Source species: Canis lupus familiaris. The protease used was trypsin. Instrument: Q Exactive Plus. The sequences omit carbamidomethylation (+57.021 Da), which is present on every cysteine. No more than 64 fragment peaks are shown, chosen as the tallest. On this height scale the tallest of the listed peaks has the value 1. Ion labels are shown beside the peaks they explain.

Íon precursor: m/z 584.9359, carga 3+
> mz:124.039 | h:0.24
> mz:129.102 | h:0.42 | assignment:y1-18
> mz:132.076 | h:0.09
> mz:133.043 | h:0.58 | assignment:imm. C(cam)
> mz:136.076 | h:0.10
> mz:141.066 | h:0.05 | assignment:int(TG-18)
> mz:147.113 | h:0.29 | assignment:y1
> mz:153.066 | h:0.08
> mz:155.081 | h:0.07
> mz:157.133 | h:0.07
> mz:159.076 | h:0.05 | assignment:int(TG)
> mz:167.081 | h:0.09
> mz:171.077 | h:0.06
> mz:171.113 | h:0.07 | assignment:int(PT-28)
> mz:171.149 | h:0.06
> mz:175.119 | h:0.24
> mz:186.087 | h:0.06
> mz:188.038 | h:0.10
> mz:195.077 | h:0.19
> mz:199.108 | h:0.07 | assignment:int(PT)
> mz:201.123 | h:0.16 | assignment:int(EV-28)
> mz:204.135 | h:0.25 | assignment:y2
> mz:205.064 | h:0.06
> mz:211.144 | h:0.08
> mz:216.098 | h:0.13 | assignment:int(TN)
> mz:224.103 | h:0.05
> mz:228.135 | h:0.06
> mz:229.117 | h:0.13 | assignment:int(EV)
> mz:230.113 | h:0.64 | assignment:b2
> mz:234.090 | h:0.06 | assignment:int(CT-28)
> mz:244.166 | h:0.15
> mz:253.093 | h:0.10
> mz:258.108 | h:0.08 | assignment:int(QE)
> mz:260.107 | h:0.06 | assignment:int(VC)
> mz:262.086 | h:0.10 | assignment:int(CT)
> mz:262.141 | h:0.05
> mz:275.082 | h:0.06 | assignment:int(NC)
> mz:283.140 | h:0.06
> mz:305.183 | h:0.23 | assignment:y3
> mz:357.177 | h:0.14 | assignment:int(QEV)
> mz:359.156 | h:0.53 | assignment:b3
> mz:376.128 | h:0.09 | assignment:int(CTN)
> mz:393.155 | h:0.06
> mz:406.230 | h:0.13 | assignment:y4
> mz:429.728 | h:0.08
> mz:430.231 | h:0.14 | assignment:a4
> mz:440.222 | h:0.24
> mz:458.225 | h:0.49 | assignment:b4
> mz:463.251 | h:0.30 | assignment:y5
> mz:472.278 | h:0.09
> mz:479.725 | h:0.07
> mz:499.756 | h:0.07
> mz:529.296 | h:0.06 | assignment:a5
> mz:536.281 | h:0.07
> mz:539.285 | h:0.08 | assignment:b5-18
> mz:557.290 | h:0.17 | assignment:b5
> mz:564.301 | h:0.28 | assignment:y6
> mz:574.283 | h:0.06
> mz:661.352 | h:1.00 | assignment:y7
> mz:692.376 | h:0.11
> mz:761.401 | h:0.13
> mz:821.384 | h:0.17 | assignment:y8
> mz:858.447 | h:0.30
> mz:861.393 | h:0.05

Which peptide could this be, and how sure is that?
TQEVVCTNCPTGTTGK (99%)

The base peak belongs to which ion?
m/z 661.352 is identified as y7, representing the last 7 residues (PTGTTGK), charge 1+.